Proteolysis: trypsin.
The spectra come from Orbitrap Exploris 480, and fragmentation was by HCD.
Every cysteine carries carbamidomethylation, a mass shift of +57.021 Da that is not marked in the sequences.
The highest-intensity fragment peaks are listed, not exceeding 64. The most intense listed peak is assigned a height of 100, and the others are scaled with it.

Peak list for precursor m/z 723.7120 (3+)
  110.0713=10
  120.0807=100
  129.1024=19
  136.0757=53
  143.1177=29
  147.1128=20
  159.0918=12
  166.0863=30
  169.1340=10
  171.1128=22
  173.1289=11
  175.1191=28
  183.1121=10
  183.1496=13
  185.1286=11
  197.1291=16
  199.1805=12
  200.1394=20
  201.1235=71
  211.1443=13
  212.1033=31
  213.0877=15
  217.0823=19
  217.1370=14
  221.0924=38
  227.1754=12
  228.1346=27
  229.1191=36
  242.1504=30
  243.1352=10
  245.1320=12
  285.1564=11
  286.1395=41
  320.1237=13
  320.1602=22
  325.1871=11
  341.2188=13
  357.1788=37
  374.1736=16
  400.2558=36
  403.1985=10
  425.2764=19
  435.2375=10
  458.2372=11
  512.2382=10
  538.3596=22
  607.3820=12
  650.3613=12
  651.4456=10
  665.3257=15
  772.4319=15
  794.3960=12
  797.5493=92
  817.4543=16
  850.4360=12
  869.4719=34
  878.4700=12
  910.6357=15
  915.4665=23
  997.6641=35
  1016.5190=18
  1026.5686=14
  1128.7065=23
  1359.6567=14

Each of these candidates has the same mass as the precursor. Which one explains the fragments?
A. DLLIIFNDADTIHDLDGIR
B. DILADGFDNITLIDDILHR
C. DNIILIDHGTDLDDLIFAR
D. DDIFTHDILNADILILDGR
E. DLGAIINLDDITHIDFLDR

Selected: E, DLGAIINLDDITHIDFLDR.

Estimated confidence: 0.99
Explained peaks: immonium F = 120.08, a_2 = 201.12, b_3 = 286.14, b_4 = 357.18, b_2 = 229.12, internal-LGA = 242.15, y_1 = 175.12, y_7 = 915.47, y_8 = 1016.52, y_5 = 665.33, y_11 = 1359.66, internal-IIN = 341.22, y_14(2+) = 850.44, y_7(2+) = 458.24, immonium H = 110.07